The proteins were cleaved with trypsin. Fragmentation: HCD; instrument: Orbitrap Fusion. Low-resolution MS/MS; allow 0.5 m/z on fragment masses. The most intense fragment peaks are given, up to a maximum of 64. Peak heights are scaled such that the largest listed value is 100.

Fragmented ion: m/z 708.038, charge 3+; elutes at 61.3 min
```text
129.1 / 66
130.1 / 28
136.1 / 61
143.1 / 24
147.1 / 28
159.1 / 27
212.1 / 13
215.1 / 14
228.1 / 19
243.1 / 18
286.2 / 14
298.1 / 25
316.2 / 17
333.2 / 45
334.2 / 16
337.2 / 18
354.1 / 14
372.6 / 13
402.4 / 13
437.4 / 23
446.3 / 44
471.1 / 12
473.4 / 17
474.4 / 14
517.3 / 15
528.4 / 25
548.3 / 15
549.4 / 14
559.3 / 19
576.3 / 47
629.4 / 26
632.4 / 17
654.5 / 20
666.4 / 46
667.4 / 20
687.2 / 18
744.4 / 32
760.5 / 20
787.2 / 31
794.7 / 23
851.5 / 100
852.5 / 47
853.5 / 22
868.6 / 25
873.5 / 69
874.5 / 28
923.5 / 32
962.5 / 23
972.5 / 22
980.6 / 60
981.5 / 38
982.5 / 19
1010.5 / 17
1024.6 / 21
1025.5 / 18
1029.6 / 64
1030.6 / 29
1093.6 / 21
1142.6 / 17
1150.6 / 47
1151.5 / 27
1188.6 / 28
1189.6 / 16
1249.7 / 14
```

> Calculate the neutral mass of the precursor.
Evaluating 3 × (m/z − 1.00728) gives 2121.092 Da.

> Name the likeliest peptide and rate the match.
LKGYNPAEVGLEGQGYLWK
Posterior probability: 0.99

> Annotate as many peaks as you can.
851.5 (y7); 873.5 (b8); 129.1 (y1-H2O); 1029.6 (b10); 136.1 (Imm-Y); 980.6 (y8); 1150.6 (y10); 852.5 (y7 isotope); 576.3 (b5 or y10²⁺); 666.4 (y5); 333.2 (y2); 446.3 (y3); 981.5 (y8 isotope); 744.4 (b7); 1030.6 (b10 isotope); 874.5 (b8 isotope); 147.1 (y1); 1151.5 (y10 isotope); 159.1 (Imm-W); 437.4 (b8²⁺); 962.5 (y8-H2O); 972.5 (b9); 1093.6 (y9); 667.4 (y5 isotope); 559.3 (b5-NH3); 337.2 (b6²⁺); 1142.6 (b11); 316.2 (y2-NH3); 1249.7 (y11)

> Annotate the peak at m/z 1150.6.
The ion observed at m/z 1150.6 is y10. It represents the last 10 residues (GLEGQGYLWK), charge 1+.

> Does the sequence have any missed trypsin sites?
The peptide has 1, after K2.

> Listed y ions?
y1, y2, y3, y5, y7, y8, y9, y10 and y11.